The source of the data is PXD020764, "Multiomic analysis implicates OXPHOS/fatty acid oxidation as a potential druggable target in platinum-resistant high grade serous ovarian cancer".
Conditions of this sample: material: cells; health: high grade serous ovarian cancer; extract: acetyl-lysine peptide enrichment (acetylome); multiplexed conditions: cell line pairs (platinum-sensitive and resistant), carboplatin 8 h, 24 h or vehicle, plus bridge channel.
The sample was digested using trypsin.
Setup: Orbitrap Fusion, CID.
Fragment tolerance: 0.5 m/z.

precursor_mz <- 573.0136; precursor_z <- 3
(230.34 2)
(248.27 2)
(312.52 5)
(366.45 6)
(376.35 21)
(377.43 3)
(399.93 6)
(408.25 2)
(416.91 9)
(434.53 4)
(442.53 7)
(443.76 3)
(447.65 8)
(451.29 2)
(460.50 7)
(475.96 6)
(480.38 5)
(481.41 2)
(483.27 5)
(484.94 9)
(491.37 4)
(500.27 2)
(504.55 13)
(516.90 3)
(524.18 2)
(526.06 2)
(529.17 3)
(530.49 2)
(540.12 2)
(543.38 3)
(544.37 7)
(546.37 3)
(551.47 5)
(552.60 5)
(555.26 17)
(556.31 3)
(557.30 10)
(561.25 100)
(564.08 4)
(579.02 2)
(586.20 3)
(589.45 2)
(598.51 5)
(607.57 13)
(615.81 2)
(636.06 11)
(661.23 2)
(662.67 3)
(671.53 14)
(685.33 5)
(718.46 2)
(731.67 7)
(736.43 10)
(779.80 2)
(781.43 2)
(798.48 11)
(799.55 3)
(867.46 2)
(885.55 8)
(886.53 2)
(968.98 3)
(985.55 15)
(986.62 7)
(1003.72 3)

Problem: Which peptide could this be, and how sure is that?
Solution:
1. [+229.1629]-INVELSTK[+42.0106]GQK[+229.1629] | 99%

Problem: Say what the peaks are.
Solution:
- 376.35: y1
- 377.43: y1+i
- 399.93: b5^2
- 416.91: y5^2
- 460.50: y6^2
- 484.94: b7-H2O^2
- 504.55: y2
- 516.90: y7^2
- 543.38: y3-H2O
- 544.37: y3-NH3
- 561.25: y3
- 579.02: b8^2
- 607.57: b9^2
- 671.53: b10^2
- 685.33: b4
- 731.67: y4
- 798.48: b5
- 799.55: b5+i
- 885.55: b6
- 886.53: b6+i

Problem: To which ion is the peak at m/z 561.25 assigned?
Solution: Ion: y3. m/z: 561.25. Corresponds to the last 3 residues (GQK), charge 1+.

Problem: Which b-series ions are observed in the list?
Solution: b4, b5, b6, b8, b9 and b10.

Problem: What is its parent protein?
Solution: RNA-binding protein 14 (RBM14, Q96PK6), residues 142 to 152.